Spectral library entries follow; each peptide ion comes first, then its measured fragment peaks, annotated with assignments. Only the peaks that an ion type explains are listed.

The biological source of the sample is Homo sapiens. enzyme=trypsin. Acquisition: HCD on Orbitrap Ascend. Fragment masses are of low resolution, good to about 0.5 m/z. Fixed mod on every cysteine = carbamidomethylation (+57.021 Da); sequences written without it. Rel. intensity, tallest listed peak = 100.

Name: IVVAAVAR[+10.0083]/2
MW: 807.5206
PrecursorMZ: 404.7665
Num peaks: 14
167.1 7 y1-H2O
185.1 54 y1 or a2
213.1 22 b2
238.1 11 y2-H2O
256.2 11 y2
312.2 7 b3
355.2 11 y3
383.3 7 b4
426.3 18 y4
436.3 6 b5-H2O
497.3 43 y5
498.3 10 y5 M+1
596.4 100 y6
695.4 18 y7
Estimated confidence: 99%

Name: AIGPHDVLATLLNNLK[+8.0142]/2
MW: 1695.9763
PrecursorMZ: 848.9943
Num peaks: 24
155.0 32 y1
185.1 25 b2
242.0 17 b3
311.1 17 a4
339.1 33 b4
476.2 18 b5
479.3 21 y4-NH3 or b10-H2O++
591.3 26 b6
611.3 17 y11++
672.3 17 b7-H2O
679.9 23 y12++
690.4 28 b7
715.4 20 b14++
728.4 25 y13++
757.0 31 y14++
813.6 25 y15++
840.0 100 p-H2O++
894.6 31 y8
957.6 22 b10-H2O
975.5 19 b10
1007.6 30 y9
1070.6 19 b11-H2O
1106.7 17 y10
1221.7 23 y11
Estimated confidence: 99%

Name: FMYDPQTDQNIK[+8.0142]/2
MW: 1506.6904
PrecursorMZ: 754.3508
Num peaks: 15
136.0 23 imm(Y)
251.1 58 a2
268.3 7 y2
279.1 21 b2
442.2 9 b3
476.3 41 y8++
510.3 7 y4
529.2 8 a4
534.0 9 y9++
625.5 11 y5
726.4 10 y6
933.6 7 y8-H2O
951.5 100 y8
1066.6 22 y9
1229.6 37 y10
Estimated confidence: 99%

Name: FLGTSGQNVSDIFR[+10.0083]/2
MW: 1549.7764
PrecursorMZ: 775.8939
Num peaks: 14
185.2 33 y1
233.1 52 a2
261.1 24 b2
318.2 26 b3
445.3 69 y3
647.4 78 y5
746.4 34 y6
767.0 20 p-H2O++
860.5 54 y7
861.5 22 y7 M+1
1045.5 100 y9
1115.5 79 y10-NH3
1132.5 80 y10
1290.6 84 y12
Estimated confidence: 99%

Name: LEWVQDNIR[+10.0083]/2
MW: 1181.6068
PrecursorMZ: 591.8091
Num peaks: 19
159.1 47 imm(W)
185.1 11 y1
215.2 34 a2
243.1 24 b2
298.1 10 y2
411.2 4 b3-H2O
412.3 19 y3
429.2 10 b3
511.3 9 b4-NH3
527.2 19 y4
637.3 9 y5-H2O
638.3 12 b5-H2O or y5-NH3
655.3 99 y5
656.3 6 b5
754.5 74 y6
940.5 100 y7
941.6 6 y7 M+1
1051.5 6 y8-H2O
1069.6 11 y8
Estimated confidence: 99%

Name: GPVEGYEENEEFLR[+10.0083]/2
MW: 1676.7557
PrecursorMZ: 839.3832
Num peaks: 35
155.0 24 b2
185.1 12 y1
226.1 7 a3
236.1 5 b3-H2O
254.1 15 b3
298.2 6 y2
355.2 9 a4
365.2 5 b4-H2O
383.1 13 b4
412.1 4 a5
422.2 5 b5-H2O
440.2 5 b5
445.3 10 y3
574.4 13 y4
585.2 2 b6-H2O
603.2 2 b6
703.4 8 y5
714.3 3 b7-H2O
732.3 3 b7
811.0 6 y13++
817.5 19 y6
818.4 2 y6 M+1
830.6 6 p-H2O++
928.4 4 y7-H2O
929.6 2 y7-H2O M+1
946.5 32 y7
1057.5 5 y8-H2O
1075.5 46 y8
1238.6 32 y9
1239.5 3 y9 M+1
1295.6 100 y10
1296.6 5 y10 M+1
1406.6 12 y11-H2O
1424.7 74 y11
1523.7 20 y12
Estimated confidence: 99%